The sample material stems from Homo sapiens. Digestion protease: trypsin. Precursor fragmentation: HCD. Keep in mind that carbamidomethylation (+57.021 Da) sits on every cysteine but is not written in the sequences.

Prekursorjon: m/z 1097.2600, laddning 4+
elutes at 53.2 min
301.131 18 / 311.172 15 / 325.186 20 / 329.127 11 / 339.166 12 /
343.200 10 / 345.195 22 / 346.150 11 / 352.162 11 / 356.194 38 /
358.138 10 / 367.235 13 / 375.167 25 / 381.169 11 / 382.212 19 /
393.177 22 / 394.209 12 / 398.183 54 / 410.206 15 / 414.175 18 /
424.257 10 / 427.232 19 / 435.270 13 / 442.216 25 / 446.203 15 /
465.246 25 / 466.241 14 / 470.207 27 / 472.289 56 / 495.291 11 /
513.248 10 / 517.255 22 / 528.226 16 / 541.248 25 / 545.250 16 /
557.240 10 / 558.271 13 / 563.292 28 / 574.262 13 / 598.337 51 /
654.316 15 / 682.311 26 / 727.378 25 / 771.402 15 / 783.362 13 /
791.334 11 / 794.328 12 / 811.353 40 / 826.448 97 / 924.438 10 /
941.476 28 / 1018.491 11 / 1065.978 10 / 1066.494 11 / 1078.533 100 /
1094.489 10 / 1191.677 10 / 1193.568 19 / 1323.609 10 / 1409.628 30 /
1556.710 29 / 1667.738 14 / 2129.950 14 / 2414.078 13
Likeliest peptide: MAGLNAIQTYVPWNFHEPWPGQ[Deamidated]YQFSEDHDVEYFLR (0.40); or MAGLNAIQTYVPWNFHEPWPGQYQ[Deamidated]FSEDHDVEYFLR (0.40)
Localization is not certain.
Assigned peaks, assuming the first: {"435.270": "y(3)", "598.337": "y(4)", "727.378": "y(5)", "826.448": "y(6)", "941.476": "y(7)", "1078.533": "y(8)", "1193.568": "y(9)", "1409.628": "y(11)", "1556.710": "y(12)", "1065.978": "y(17)++", "2414.078": "y(19)", "558.271": "b(6)", "924.438": "y(7)-NH3", "1667.738": "y(13)-NH3", "470.207": "b(5)-NH3", "541.248": "b(6)-NH3", "325.186": "internal IQT-H2O", "343.200": "internal IQT", "352.162": "internal HDV", "356.194": "internal AGLN", "375.167": "internal QTY-H2O", "393.177": "internal QTY", "398.183": "internal PWN", "414.175": "internal FHE", "427.232": "internal NAIQ", "545.250": "internal PWNF", "682.311": "internal PWNFH", "811.353": "internal PWNFHE"}